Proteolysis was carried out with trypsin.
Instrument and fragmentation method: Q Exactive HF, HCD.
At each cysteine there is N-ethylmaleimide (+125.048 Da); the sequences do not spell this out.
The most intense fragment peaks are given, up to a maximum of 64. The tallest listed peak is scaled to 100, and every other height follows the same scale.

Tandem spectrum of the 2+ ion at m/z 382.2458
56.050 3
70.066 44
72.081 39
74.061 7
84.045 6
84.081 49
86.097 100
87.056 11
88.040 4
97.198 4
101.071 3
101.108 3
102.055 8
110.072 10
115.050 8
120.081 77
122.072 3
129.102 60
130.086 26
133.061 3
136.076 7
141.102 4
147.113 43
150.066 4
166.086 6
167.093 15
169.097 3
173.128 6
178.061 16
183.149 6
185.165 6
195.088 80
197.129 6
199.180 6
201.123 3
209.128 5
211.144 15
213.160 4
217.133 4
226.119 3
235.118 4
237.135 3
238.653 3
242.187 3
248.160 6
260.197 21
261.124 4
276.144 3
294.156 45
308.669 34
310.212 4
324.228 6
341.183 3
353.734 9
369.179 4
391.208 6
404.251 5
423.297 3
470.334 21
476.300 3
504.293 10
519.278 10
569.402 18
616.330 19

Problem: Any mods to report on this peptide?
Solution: No, none to report.

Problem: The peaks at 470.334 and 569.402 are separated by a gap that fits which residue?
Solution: The gap amounts to 99.068; the matching residue is valine (V) at residue mass 99.068.

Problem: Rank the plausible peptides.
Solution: GHVPILK
ID confidence: 99%

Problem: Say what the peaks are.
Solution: [(70.066, "imm(P)"), (72.081, "imm(V)"), (84.081, "imm(K-NH3)"), (86.097, "imm(L/I)"), (101.108, "imm(K)"), (110.072, "imm(H)"), (129.102, "y1-H2O"), (130.086, "y1-NH3"), (147.113, "y1"), (167.093, "a2"), (183.149, "PI-CO internal"), (195.088, "b2"), (197.129, "VP internal"), (211.144, "PI internal"), (237.135, "HV internal"), (242.187, "y2-H2O"), (260.197, "y2"), (276.144, "b3-H2O"), (294.156, "b3"), (310.212, "VPI internal"), (324.228, "PIL internal"), (353.734, "y6(2+)"), (391.208, "b4"), (423.297, "VPIL internal"), (470.334, "y4"), (476.300, "a5"), (504.293, "b5"), (569.402, "y5")]

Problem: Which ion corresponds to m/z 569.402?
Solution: The ion at m/z 569.402 is y5, corresponding to the last 5 residues (VPILK), charge 1+.